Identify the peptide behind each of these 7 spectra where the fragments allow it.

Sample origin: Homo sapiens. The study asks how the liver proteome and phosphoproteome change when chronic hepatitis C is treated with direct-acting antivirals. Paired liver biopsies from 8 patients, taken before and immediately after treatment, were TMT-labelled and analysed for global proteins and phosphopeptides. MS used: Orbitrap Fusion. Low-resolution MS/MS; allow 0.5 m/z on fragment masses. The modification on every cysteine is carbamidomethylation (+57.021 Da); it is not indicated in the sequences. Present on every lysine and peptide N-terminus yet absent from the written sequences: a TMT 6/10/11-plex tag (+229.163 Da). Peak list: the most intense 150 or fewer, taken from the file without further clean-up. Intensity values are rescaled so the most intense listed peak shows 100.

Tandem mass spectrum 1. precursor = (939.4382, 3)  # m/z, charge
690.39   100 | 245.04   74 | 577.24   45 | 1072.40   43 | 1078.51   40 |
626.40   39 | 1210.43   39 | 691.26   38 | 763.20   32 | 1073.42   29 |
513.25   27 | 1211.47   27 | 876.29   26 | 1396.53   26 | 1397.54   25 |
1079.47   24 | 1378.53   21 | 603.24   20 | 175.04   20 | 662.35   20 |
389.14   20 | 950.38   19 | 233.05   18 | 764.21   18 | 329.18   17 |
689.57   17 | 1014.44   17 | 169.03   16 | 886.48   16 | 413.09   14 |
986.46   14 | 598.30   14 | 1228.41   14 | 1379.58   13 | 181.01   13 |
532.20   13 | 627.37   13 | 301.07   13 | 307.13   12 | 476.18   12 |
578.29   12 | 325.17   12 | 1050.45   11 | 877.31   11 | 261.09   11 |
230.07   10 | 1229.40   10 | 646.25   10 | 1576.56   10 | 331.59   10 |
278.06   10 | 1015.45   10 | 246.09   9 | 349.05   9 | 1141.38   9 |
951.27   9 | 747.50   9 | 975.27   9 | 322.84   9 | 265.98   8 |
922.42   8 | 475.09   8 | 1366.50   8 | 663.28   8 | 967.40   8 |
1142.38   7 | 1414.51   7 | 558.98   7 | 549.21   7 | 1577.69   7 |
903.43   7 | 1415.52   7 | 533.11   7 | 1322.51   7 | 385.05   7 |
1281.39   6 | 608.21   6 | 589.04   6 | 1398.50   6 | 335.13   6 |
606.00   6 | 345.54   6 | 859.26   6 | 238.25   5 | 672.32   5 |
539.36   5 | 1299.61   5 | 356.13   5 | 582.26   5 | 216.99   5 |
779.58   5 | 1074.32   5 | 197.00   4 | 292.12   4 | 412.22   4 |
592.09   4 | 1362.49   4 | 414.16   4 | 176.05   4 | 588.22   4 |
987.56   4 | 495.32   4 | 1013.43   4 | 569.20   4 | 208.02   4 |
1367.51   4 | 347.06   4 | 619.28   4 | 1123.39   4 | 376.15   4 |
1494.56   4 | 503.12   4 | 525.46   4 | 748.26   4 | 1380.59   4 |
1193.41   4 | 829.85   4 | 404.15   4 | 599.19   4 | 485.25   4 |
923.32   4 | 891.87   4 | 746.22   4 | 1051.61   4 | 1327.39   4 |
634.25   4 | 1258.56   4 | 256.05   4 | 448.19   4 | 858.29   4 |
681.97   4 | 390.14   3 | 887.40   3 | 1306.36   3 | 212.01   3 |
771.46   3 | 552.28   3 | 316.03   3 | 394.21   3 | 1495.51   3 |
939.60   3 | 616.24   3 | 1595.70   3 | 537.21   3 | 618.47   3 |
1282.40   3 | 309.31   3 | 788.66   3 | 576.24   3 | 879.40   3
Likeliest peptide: VM[+15.9949]TIPYQPM[+15.9949]PASS[+79.9663]PVICAGGQDR [90%] / VM[+15.9949]TIPYQPM[+15.9949]PAS[+79.9663]SPVICAGGQDR [5%]
Too few site-determining ions to place the modification firmly.
Explained peaks under the best match: b4 (690.39) | b3 (577.24) | y10 (1072.40) | b7 (1078.51) | b4 iso1 (691.26) | y7 (763.20) | y10 iso1 (1073.42) | y8 (876.29) | b7 iso1 (1079.47) | y6 (603.24) | y1 (175.04) | a4 (662.35) | b6 (950.38) | y7 iso1 (764.21) | b1 (329.18) | y5 (532.20) | a1 (301.07) | b2 (476.18) | b3 iso1 (578.29) | y8 iso1 (877.31) | b6 iso1 (951.27) | y9 (975.27) | a6 or b15-H3PO4++ (922.42) | y4 (475.09) | a3 (549.21) | b9 (1322.51) | y8-NH3 (859.26) | b4-H2O (672.32) | y13-H3PO4 (1299.61) | y14 (1494.56) | a2 (448.19) | y8-H2O (858.29) | y14 iso1 (1495.51)

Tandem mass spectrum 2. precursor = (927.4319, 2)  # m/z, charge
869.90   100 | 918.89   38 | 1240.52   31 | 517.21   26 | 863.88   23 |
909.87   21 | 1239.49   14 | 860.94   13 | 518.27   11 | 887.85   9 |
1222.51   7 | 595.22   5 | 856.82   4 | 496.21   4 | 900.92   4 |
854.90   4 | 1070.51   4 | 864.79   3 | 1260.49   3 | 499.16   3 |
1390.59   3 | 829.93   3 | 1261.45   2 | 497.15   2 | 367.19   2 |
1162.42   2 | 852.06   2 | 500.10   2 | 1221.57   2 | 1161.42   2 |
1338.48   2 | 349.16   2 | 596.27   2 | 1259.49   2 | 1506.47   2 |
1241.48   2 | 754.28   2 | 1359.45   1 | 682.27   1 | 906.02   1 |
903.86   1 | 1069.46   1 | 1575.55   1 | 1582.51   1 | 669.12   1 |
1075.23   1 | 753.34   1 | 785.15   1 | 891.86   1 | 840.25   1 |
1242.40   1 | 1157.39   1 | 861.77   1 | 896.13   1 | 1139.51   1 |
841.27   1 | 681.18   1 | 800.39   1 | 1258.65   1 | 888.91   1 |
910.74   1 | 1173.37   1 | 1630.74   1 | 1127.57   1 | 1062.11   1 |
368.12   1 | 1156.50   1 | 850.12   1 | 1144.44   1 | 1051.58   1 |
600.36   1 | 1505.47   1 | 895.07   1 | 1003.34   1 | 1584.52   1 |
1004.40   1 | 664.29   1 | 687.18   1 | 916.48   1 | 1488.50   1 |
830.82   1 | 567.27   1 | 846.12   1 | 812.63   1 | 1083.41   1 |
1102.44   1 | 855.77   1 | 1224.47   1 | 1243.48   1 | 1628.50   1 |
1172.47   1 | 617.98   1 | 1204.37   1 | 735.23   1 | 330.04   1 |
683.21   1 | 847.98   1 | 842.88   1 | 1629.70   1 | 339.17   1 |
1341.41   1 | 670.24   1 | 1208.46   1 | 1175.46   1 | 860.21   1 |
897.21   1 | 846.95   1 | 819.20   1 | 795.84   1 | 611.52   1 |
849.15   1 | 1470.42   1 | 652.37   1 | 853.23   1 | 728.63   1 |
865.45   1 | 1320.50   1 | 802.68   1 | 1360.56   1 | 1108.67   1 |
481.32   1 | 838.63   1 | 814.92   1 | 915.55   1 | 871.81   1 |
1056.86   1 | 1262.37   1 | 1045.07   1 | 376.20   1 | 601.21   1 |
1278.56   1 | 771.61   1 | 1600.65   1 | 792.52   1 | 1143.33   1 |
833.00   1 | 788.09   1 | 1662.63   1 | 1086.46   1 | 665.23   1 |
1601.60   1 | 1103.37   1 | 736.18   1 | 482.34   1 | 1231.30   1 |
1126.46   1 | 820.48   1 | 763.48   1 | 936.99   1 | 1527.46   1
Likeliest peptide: HEVSASTQST[+79.9663]PASSR [80%] / HEVSASTQS[+79.9663]TPASSR [15%]
Too few site-determining ions to place the modification firmly.
Explained peaks under the best match: y5 (517.21) | b10-H3PO4 (1239.49) | y5 iso1 (518.27) | b3 (595.22) | b2 (496.21) | y13-H3PO4 (1260.49) | y13-H3PO4 iso1 (1261.45) | b1 (367.19) | b3 iso1 (596.27)

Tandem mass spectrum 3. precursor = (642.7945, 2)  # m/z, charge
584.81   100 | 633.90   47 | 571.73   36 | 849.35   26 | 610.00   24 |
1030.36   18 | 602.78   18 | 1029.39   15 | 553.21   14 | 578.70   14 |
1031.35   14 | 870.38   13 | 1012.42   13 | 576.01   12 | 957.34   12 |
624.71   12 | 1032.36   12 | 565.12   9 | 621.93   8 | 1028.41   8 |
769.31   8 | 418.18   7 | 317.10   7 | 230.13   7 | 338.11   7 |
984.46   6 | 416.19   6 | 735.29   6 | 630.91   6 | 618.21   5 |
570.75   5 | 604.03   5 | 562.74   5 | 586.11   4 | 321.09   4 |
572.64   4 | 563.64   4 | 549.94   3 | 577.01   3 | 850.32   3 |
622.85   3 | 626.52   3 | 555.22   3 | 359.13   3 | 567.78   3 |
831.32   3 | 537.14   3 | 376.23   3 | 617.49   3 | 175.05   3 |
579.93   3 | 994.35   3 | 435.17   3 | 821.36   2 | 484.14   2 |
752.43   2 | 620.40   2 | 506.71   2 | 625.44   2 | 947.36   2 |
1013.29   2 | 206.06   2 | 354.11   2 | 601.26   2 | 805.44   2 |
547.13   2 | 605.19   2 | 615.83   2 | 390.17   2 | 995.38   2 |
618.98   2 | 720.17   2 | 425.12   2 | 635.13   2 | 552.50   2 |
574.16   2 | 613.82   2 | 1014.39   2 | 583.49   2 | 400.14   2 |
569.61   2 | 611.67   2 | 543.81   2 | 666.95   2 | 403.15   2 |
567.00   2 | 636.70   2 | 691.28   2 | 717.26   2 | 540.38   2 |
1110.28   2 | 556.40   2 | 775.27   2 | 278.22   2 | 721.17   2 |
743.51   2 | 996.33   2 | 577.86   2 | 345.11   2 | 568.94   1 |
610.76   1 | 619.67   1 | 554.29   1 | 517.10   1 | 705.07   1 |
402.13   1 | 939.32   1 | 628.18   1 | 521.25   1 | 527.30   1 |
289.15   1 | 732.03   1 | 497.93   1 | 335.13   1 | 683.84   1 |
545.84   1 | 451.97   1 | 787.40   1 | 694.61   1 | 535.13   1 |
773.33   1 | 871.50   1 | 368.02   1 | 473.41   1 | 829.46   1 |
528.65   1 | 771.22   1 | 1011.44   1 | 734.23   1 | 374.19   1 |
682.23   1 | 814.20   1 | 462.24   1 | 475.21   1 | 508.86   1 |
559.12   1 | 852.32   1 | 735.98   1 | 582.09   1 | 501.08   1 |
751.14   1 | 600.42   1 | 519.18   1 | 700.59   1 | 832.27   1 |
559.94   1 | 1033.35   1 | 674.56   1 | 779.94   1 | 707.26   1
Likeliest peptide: STFS[+79.9663]TNYR [95%]
Explained peaks: parent-H2O++ (633.90) | b6-H3PO4 (849.35) | y4 (553.21) | y7-H3PO4 (870.38) | b7-H3PO4 (1012.42) | b3 (565.12) | y6-H3PO4 (769.31) | b2 (418.18) | b1 (317.10) | y2 (338.11) | b5-H3PO4 (735.29) | y2-NH3 (321.09) | y1 (175.05) | y3-NH3 (435.17) | b6 (947.36) | b7-H3PO4 iso1 (1013.29) | a2 (390.17) | y4 iso1 (554.29) | y7-H3PO4 iso1 (871.50)

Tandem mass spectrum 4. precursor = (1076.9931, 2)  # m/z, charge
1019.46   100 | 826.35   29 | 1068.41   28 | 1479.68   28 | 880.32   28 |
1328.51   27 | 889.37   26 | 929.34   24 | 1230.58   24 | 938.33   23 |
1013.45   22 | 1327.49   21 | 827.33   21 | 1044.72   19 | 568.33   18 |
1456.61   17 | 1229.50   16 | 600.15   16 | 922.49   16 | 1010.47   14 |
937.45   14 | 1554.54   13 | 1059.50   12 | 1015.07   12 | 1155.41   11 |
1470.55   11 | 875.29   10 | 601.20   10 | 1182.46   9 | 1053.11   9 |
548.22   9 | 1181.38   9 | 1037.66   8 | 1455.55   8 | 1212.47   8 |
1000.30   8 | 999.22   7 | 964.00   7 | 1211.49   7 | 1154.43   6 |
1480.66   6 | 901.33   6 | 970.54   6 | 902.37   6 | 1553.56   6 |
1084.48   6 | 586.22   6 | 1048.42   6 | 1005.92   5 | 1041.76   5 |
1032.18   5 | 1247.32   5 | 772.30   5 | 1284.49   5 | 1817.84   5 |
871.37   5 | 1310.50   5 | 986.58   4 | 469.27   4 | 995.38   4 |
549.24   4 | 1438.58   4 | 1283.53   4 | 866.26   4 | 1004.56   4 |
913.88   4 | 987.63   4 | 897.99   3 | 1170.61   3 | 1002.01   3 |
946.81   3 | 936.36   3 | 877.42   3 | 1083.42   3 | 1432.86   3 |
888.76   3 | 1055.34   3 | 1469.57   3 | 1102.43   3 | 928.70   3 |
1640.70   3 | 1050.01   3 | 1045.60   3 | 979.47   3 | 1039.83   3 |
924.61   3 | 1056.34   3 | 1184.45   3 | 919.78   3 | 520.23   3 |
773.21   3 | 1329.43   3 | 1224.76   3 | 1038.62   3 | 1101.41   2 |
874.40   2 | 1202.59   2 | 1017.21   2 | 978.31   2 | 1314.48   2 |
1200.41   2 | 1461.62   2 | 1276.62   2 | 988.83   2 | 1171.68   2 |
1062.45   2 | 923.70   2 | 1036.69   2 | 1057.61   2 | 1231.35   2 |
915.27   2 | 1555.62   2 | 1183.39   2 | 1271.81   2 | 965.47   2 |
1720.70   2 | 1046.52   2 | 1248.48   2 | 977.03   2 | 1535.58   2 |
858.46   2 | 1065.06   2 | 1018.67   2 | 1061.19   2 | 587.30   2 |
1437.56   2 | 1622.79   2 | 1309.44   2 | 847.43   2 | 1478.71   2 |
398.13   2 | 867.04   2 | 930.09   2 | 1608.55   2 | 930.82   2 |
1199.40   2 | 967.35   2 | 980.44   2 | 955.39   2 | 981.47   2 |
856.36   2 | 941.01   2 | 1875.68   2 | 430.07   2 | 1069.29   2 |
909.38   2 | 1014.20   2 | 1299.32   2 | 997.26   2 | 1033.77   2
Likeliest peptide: LSSS[+79.9663]WESLQPEPSHPY [50%] / LSS[+79.9663]SWESLQPEPSHPY [30%] / LS[+79.9663]SSWESLQPEPSHPY [20%]
Too few site-determining ions to place the modification firmly.
Explained peaks under the best match: y7 (826.35) | b9 (1327.49) | b9-H3PO4 (1229.50) | y5 (600.15) | b15-H3PO4++ or y8-NH3 (937.45) | b8-H2O (1181.38) | b11-H3PO4 (1455.55) | b6 (999.22) | y10 (1154.43) | b6-H3PO4 (901.33) | b11 (1553.56) | b4-H3PO4 (586.22) | b5-H3PO4 (772.30) | b9-NH3 (1310.50) | y11 (1283.53) | y8-H2O (936.36) | y12 (1469.57) | b5-H3PO4 iso1 (773.21) | b8-H3PO4 (1101.41) | b13-NH3 (1720.70) | b11-H2O (1535.58) | b4-H3PO4 iso1 (587.30)

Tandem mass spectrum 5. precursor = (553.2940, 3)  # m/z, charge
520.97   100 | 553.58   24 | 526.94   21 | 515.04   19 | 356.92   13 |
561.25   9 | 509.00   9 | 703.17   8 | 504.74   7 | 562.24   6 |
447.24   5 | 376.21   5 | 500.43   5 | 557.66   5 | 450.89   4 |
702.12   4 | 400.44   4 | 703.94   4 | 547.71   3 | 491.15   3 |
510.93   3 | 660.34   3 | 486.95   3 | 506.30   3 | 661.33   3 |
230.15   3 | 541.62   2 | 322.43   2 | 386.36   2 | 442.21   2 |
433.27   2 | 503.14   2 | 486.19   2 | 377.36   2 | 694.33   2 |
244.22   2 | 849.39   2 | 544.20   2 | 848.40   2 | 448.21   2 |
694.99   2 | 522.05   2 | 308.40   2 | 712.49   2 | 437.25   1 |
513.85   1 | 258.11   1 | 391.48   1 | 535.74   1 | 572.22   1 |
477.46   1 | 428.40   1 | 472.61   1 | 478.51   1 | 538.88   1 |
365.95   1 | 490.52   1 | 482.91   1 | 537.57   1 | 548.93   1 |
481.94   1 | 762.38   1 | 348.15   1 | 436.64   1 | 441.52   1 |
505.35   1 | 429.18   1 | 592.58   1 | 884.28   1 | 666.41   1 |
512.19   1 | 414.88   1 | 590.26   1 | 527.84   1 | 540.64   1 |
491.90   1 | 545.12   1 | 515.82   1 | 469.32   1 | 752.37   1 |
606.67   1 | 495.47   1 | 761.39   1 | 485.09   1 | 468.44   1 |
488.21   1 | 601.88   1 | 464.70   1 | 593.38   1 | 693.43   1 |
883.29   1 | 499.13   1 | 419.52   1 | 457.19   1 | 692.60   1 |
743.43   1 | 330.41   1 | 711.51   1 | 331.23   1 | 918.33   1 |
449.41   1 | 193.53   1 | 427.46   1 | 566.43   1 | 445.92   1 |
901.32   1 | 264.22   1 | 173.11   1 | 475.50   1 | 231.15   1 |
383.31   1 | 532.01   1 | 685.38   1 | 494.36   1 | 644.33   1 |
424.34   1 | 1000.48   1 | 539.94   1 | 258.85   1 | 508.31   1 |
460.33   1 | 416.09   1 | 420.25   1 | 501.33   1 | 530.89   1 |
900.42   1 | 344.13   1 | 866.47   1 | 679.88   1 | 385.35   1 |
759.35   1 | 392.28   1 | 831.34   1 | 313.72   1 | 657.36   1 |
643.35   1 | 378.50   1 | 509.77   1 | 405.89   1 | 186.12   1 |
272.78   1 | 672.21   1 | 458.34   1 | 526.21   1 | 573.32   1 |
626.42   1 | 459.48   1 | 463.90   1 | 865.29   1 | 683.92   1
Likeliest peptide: REQS[+79.9663]STVNAK [85%] / REQSS[+79.9663]TVNAK [10%]
Too few site-determining ions to place the modification firmly.
Explained peaks under the best match: parent-H3PO4+++ (520.97) | b4-H3PO4++ (356.92) | y3 (561.25) | y2 (447.24) | y1 (376.21) | b7-H3PO4++ (500.43) | b6-H3PO4++ (450.89) | b5-H3PO4++ (400.44) | y4 (660.34) | y2 iso1 (448.21)

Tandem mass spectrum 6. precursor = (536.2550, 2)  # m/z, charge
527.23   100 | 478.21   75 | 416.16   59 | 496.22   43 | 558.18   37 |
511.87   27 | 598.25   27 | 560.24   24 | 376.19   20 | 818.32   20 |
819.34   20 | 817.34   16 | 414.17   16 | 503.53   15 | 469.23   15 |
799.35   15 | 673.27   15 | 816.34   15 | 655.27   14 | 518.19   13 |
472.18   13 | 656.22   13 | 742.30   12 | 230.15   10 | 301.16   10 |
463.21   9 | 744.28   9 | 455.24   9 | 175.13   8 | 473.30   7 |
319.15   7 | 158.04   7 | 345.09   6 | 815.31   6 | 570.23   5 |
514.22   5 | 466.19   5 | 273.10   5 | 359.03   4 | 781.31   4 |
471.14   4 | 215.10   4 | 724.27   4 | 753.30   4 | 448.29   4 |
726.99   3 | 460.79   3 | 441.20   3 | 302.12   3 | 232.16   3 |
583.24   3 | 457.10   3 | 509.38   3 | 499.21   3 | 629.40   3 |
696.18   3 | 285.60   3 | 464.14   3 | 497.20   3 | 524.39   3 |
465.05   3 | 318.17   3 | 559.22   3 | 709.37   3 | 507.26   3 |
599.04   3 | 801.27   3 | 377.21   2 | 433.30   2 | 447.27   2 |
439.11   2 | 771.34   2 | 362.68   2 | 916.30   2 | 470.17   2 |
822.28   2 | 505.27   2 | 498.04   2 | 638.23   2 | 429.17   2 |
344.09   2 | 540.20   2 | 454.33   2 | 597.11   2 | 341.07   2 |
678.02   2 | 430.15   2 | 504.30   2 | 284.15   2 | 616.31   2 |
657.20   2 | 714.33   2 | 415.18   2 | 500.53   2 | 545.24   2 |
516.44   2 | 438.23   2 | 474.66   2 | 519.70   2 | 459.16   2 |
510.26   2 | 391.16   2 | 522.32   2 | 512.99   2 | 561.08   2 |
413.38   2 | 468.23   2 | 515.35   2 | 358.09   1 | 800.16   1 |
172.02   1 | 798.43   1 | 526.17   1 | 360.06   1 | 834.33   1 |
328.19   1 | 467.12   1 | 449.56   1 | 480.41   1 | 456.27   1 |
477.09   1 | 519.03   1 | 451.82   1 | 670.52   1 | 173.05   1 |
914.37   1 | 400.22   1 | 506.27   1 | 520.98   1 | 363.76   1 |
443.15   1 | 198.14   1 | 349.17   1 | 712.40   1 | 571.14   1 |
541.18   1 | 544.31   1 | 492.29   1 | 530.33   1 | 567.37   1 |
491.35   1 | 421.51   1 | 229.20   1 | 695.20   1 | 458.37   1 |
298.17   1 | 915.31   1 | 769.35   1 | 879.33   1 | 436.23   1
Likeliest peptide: ADS[+79.9663]IGSGR [98%]
Explained peaks: parent-H2O++ (527.23) | b2 (416.16) | y6-H3PO4 (558.18) | b4-H3PO4 (598.25) | y4 (376.19) | b7-H3PO4 (799.35) | y7-H3PO4 (673.27) | b5-H3PO4 (655.27) | y5-NH3 (472.18) | b6-H3PO4 (742.30) | b1 (301.16) | y1 (175.13) | y3 (319.15) | y1-NH3 (158.04) | a1 (273.10) | y5-H2O (471.14) | y2-NH3 (215.10) | y2 (232.16) | b3 (583.24) | b4 (696.18) | y6-H3PO4 iso1 (559.22) | y4 iso1 (377.21) | y7 (771.34) | b6-H2O (822.28) | y6-H2O (638.23) | b7-H3PO4 iso1 (800.16)

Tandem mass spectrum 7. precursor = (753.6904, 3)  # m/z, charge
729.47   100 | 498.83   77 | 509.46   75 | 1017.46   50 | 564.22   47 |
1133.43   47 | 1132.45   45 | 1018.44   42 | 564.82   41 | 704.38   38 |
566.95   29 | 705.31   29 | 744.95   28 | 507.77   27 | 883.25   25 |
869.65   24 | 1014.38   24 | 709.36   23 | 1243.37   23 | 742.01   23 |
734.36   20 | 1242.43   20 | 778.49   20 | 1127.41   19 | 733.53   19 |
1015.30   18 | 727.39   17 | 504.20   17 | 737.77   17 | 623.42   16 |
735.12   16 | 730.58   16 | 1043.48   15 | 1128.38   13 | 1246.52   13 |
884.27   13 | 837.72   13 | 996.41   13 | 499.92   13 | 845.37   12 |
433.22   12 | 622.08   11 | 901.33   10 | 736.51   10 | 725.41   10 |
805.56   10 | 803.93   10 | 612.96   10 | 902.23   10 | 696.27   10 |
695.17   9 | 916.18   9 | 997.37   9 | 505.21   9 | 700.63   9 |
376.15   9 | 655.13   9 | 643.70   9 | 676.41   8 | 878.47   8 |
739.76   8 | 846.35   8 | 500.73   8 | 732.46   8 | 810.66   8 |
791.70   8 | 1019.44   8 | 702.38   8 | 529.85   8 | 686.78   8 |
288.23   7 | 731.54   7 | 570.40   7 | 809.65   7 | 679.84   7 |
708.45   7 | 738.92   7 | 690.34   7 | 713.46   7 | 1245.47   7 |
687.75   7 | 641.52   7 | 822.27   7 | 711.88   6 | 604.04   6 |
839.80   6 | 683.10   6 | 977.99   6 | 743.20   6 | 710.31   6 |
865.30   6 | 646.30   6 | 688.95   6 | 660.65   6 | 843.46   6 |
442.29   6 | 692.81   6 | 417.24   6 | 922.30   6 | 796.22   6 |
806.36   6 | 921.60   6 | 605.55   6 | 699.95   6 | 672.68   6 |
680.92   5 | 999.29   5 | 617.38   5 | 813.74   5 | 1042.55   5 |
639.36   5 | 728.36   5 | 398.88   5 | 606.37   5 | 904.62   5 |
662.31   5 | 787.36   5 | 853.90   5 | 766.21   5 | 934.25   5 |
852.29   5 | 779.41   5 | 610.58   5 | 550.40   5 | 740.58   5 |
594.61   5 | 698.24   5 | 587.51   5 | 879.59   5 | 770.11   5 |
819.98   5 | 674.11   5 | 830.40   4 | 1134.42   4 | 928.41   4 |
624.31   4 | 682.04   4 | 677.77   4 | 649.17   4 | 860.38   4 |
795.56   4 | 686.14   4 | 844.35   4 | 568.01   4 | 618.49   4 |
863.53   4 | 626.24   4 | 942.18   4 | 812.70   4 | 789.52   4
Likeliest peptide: GS[+79.9663]GDTSSLIDPDTSLSELR [85%] / GSGDT[+79.9663]SSLIDPDTSLSELR [10%]
Too few site-determining ions to place the modification firmly.
Explained peaks under the best match: b13-H3PO4++ (729.47) | y9++ (509.46) | y9 (1017.46) | b9++ (564.22) | y10 (1132.45) | y6 (704.38) | y10++ (566.95) | b7-H2O (883.25) | b8 (1014.38) | b10 (1242.43) | b13++ (778.49) | b9 (1127.41) | b8 iso1 (1015.30) | y4 (504.20) | y11++ (623.42) | b9 iso1 (1128.38) | b7-H2O iso1 (884.27) | b7 (901.33) | b15++ (878.47) | y2 (288.23) | y11 (1245.47) | y3 (417.24) | b6-H2O (796.22) | y5 (617.38) | y7-H2O (787.36) | b4 (626.24)